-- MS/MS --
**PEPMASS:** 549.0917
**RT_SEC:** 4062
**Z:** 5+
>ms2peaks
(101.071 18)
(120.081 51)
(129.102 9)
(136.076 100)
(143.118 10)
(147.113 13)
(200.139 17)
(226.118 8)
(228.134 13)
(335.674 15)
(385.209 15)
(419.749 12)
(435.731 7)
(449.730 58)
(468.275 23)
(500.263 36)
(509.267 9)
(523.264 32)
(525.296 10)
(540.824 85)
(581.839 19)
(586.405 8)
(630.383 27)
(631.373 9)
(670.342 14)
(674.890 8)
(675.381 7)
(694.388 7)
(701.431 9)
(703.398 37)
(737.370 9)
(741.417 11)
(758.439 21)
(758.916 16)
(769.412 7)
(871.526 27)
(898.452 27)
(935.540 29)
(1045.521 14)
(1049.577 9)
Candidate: RHFTQVEFYQGSVLNPHDLARVK
Chance of being right: 99%
Molecular formula: C124H189N37O34; Theoretical neutral mass: 2740.4198 Da; Precursor error: +0.9 ppm; Explained intensity: 71%; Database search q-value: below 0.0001; Source protein: Calcium-activated potassium channel subunit alpha-1 (Kcnma1, Q08460); Species: Mus musculus; Residues whose order the peaks leave open: R1-Q5, Y9-Q10, L19-V22
Peak assignments:
147.113  y1 +K
586.405  y5
701.431  y6 +D
419.749  y7 2+ +H
935.540  y8 +P
468.275  y8 2+
1049.577  y9 +N
525.296  y9 2+
581.839  y10 2+ +L
631.373  y11 2+ +V
674.890  y12 2+ +S
703.398  y13 2+ +G
670.342  b5
335.674  b5 2+
769.412  b6 +V
385.209  b6 2+
898.452  b7 +E
449.730  b7 2+
1045.521  b8 +F
523.264  b8 2+
129.102  y1-H2O
694.388  y13-H2O 2+
758.916  y14-NH3 2+
741.417  a6
200.139  int. QV-CO
228.134  int. QV
101.071  immonium Q
120.081  immonium F
136.076  immonium Y

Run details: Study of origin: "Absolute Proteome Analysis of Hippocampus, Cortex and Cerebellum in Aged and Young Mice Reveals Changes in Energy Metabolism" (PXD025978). This one is from Mus musculus. Sample conditions: strain: C57BL/10J; extract: SDS lysate, MED FASP LysC and trypsin digest. Enzyme used for proteolysis: trypsin. Spectra from Q Exactive HF, fragmentation method HCD.